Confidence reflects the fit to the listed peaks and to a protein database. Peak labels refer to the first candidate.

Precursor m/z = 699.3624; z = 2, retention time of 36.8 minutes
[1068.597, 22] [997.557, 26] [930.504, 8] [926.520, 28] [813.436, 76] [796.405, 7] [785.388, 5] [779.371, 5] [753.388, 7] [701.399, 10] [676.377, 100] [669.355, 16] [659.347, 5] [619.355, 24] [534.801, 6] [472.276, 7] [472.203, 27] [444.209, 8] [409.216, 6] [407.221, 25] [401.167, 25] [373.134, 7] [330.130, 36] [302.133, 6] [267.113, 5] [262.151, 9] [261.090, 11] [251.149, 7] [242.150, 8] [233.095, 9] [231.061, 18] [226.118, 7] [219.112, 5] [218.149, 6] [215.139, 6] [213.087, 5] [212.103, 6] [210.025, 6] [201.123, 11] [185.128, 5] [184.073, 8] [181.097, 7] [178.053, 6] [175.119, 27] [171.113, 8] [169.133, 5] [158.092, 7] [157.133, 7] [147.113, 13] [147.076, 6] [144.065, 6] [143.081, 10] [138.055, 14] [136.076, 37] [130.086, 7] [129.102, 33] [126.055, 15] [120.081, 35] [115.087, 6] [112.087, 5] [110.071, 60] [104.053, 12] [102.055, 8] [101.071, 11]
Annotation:
175.119  y1
409.216  y3
619.355  y5
676.377  y6
813.436  y7
407.221  y7²⁺
926.520  y8
997.557  y9
1068.597  y10
534.801  y10²⁺
231.061  b2
330.130  b3
401.167  b4
472.203  b5
779.371  b8
158.092  y1-NH3
659.347  y6-NH3
796.405  y7-NH3
302.133  a3
444.209  a5
115.087  int(AA-CO)
143.081  int(AA)
157.133  int(AL-CO)
171.113  int(VA)
185.128  int(AL)
242.150  int(VAA)
251.149  int(LH)
110.071  imm H
112.087  imm R-NH3
136.076  imm Y
Possible identities:
1) DDVAALHGPIAYR	confident, 99%
Bonds covered: 9 of 12 | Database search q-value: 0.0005 | Peptide ends: one end was not made by the enzyme | Order not shown by the fragments: P9-I10, A11-Y12

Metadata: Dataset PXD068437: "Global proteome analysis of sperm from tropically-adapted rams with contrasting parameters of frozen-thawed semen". Species of origin: Ovis aries. Label-free shotgun proteomics of sperm from tropically adapted hair rams classified as high or low semen freezability based on the loss of post-thaw motility. Each ram contributed two pooled sperm samples, from odd- and even-numbered collection days, each run in technical duplicate. The aim was to find proteins linked to sperm cryotolerance. Conditions of this sample: strain: hair sheep. Proteins were digested with trypsin. The peptides were measured on Q Exactive Plus.